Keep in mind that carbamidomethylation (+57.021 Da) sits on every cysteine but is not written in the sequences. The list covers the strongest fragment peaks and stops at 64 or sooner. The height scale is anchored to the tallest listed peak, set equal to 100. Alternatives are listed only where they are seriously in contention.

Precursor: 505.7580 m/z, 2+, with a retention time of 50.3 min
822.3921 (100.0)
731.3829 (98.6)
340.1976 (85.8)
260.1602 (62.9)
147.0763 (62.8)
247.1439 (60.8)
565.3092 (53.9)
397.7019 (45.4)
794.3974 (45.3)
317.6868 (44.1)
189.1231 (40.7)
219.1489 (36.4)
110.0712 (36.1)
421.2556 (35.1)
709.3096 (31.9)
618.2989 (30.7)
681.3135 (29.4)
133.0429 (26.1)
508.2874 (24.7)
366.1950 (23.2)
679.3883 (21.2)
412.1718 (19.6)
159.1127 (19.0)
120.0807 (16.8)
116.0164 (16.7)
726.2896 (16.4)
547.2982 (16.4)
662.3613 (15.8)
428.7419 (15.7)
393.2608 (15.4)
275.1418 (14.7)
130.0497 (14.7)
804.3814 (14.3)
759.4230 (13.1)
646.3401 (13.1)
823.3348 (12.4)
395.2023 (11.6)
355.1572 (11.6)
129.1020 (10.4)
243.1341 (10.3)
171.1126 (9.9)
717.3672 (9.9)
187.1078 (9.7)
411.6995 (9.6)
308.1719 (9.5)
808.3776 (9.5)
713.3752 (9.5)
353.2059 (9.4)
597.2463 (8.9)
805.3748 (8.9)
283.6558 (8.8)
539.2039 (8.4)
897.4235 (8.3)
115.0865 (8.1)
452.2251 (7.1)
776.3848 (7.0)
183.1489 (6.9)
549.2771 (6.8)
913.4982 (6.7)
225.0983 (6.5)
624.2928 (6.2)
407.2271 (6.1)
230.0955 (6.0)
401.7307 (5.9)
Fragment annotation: 822.3921 is b8 | 565.3092 is b6 | 794.3974 is a8 | 189.1231 is y2 | 110.0712 is Imm-H | 421.2556 is b4 | 709.3096 is y7-H2O | 133.0429 is Imm-C(cam) | 508.2874 is b5 | 547.2982 is b6-H2O | 662.3613 is b7 | 393.2608 is a4 | 804.3814 is b8-H2O | 395.2023 is internal GLHS | 355.1572 is y7-H2O(2+) | 171.1126 is b2 | 411.6995 is b8(2+) | 308.1719 is internal GLH | 897.4235 is y9 | 452.2251 is b9-H2O(2+)
Sequence: IGLHSGPCVA
Confidence in the match: firm
Elemental formula: C43H71N13O13S
Bonds covered: 7 of 9
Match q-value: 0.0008
Protein match: Retinal guanylyl cyclase 1 (GUCY2D, P55203)
Protein's organism: Bos taurus
Measured neutral mass: 1009.501 Da
Termini: one end was not made by the enzyme
Order taken from the database: L3-H4, V9-A10

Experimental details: In terms of species, the sample is from Bos taurus. The proteins had been digested by trypsin. The mass spectrometer used was Orbitrap Exploris 480, with HCD as the fragmentation method.